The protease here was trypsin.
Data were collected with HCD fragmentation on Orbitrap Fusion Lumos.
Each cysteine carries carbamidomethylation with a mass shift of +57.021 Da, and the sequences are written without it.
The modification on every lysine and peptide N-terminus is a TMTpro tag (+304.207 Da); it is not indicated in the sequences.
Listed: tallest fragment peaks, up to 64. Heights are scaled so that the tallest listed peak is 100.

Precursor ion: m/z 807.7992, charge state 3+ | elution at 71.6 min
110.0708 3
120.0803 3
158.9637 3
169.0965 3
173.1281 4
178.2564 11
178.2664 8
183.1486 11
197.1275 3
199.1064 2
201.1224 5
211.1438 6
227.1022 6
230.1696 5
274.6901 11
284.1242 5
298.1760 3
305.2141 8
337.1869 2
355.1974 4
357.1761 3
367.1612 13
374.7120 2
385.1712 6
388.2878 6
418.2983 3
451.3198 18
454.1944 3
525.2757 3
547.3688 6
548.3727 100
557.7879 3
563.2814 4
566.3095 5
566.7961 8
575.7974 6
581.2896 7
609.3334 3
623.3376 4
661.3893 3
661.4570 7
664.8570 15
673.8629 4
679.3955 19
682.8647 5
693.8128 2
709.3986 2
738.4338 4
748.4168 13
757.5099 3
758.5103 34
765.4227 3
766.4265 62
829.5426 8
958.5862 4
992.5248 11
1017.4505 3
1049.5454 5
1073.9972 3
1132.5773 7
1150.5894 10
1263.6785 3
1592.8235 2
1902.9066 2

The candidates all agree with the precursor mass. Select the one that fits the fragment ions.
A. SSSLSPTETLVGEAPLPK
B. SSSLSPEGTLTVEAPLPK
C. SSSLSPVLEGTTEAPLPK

SSSLSPEGTLTVEAPLPK, labeled B. How many b and y ions does each candidate match? 11 for A, 15 for B and 11 for C.

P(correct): 99%
Identified fragments: 451.32 = y1+; 548.37 = y2+; 274.69 = y2++; 661.46 = y3+; 758.51 = y4+; 829.54 = y5+; 958.59 = y6+; 566.31 = b3+; 679.40 = b4+; 766.43 = b5+; 992.52 = b7+; 1049.55 = b8+; 1150.59 = b9+; 1263.68 = b10+; 1592.82 = b13+; 661.39 = b4-H2O+; 748.42 = b5-H2O+; 1132.58 = b9-H2O+; 738.43 = a5+; 169.10 = internal-AP; 173.13 = internal-SL-CO; 183.15 = internal-PL-CO; 199.11 = internal-PE-CO; 201.12 = internal-SL; 211.14 = internal-PL; 227.10 = internal-PE; 284.12 = internal-PEG; 298.18 = internal-LSP; 385.17 = internal-PEGT; 305.21 = tag ion